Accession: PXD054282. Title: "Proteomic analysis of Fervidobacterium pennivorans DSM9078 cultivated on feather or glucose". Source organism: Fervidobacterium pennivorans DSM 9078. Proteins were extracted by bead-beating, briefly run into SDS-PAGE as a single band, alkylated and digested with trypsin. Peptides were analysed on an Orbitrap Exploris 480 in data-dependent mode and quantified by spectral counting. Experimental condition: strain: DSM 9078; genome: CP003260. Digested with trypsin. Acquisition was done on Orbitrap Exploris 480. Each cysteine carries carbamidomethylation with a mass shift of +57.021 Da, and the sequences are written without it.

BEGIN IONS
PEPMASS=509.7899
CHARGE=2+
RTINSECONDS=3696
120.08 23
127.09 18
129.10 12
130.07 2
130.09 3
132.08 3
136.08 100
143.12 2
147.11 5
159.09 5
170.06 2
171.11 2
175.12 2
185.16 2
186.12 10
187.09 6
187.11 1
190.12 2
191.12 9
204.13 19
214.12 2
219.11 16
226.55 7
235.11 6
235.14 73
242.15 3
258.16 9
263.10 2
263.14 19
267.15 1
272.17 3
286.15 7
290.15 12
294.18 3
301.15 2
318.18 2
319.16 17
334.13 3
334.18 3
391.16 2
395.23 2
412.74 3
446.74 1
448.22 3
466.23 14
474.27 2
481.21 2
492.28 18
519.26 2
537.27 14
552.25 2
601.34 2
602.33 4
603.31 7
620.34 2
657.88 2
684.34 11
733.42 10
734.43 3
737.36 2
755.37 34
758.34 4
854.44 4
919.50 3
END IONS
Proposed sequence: VWIQPTFK, probability 0.99
PTMs: none
Theoretical neutral mass: 1017.5648 Da
Share of listed intensity explained: 20%
Cleavages seen: 7 of 7
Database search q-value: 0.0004
Precursor neutral mass: 1017.565 Da
Fragment matches:
y1: 147.11
y2: 294.18
y3: 395.23
y4: 492.28
y5: 620.34
y6: 733.42
y7: 919.50
b2: 286.15
y1-H2O: 129.10
y1-NH3: 130.09
y4-H2O: 474.27
y5-H2O: 602.33
y5-NH3: 603.31
a2: 258.16
immonium F: 120.08
immonium W: 159.09
Apparently also in the isolation window: YVAFAFDGK (2+, m/z 509.26): y2 204.13, b2 263.14, y3 319.16, y4 466.23, y5 537.27, y6 684.34, y7 755.37, y8 854.44